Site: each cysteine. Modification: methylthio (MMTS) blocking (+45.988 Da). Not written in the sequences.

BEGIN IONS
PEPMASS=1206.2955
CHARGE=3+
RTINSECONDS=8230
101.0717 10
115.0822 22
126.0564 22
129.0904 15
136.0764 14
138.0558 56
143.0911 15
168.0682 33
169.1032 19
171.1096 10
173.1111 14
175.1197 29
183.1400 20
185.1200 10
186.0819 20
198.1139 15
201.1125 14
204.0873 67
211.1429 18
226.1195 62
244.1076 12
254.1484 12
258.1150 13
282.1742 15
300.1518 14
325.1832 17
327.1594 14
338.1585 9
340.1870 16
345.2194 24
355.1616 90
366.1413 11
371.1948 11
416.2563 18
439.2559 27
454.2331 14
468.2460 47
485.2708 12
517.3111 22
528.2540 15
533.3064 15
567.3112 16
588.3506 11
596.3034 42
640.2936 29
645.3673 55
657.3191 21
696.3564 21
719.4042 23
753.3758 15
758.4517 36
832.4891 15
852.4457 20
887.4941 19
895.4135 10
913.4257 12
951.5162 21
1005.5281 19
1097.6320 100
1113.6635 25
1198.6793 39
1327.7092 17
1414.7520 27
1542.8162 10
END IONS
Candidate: AAANSLEPLLDGAEGVVPQELQSETPLELGATAGLR
Est. probability: 90%
Mods: none | Chemical formula: C156H258N42O56 | Bond coverage: 13 of 35
Matched peaks: 101.0717 (imm Q), 175.1197 (y1), 340.1870 (int(LEP)), 355.1616 (int(PQE)), 371.1948 (int(QEL)), 439.2559 (int(PLLD)), 454.2331 (int(VPQE)), 468.2460 (int(PQEL)), 517.3111 (y5), 567.3112 (int(PLLDGA)), 588.3506 (y6), 596.3034 (int(PQELQ)), 640.2936 (b7-NH3), 645.3673 (y7), 657.3191 (b7), 758.4517 (y8), 887.4941 (y9), 1005.5281 (y19 2+), 1097.6320 (y11), 1198.6793 (y12), 1327.7092 (y13), 1414.7520 (y14), 1542.8162 (y15)

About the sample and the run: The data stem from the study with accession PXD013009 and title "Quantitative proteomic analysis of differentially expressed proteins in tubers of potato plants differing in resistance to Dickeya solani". The sample was sourced from Solanum tuberosum. Sample conditions: material: tuber tissue. Proteolysis: trypsin. MS instrument: Q Exactive.